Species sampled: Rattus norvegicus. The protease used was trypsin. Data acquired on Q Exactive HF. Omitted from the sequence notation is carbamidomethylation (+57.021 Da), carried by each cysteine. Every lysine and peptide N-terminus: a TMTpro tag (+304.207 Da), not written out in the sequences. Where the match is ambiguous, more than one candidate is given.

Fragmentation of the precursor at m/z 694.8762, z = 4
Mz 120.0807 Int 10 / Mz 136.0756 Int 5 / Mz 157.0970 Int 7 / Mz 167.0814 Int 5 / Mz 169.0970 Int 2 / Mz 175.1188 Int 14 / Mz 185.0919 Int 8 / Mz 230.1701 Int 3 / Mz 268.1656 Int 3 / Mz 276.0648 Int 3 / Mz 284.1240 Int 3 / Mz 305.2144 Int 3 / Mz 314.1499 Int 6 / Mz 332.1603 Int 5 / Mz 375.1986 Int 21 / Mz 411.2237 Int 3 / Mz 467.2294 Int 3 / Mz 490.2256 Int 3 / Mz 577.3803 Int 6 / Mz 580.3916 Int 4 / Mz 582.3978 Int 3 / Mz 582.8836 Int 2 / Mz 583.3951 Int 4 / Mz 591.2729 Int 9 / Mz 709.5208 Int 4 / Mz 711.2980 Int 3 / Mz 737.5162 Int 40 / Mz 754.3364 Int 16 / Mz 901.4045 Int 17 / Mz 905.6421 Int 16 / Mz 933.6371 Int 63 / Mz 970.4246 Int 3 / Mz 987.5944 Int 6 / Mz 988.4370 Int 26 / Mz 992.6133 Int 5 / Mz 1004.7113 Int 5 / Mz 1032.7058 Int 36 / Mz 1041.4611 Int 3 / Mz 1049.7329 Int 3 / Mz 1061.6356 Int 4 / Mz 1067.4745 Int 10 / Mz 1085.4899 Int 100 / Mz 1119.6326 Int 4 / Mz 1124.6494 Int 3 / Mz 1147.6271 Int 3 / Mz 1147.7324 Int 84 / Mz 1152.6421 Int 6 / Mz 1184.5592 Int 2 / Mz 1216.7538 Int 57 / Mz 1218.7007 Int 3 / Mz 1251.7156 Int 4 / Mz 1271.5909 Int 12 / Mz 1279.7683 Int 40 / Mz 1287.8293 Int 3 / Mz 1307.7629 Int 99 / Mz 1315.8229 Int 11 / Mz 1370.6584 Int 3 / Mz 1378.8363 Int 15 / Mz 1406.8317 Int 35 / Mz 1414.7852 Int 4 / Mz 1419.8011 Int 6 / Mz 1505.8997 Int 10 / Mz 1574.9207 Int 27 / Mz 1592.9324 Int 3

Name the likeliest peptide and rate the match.
KPVVDCVVSVPSFYTDAER (confidence 0.99)

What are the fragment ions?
[(1085.4899, "y9+"), (1307.7629, "b6+"), (1147.7324, "b5+"), (933.6371, "b3+"), (737.5162, "b1+"), (1279.7683, "a6+"), (1032.7058, "b4+"), (1406.8317, "b7+"), (1574.9207, "b9-H2O+"), (988.4370, "y8+"), (375.1986, "y3+"), (901.4045, "y7+"), (905.6421, "a3+"), (754.3364, "y6+"), (1378.8363, "a7+"), (175.1188, "y1+"), (1271.5909, "y11+"), (120.0807, "imm(F)"), (1505.8997, "b8+"), (1067.4745, "y9-H2O+"), (591.2729, "y5+"), (185.0919, "internal-PS"), (157.0970, "internal-PS-CO"), (314.1499, "internal-PSF-H2O"), (167.0814, "internal-PS-H2O"), (136.0756, "imm(Y)"), (1004.7113, "a4+"), (332.1603, "internal-PSF"), (709.5208, "a1+"), (490.2256, "y4+"), (1592.9324, "b9+"), (276.0648, "internal-DC"), (305.2144, "cleaved tag"), (411.2237, "internal-PVVD"), (711.2980, "internal-PSFYTD"), (1370.6584, "y12+"), (970.4246, "y8-H2O+"), (1184.5592, "y10+")]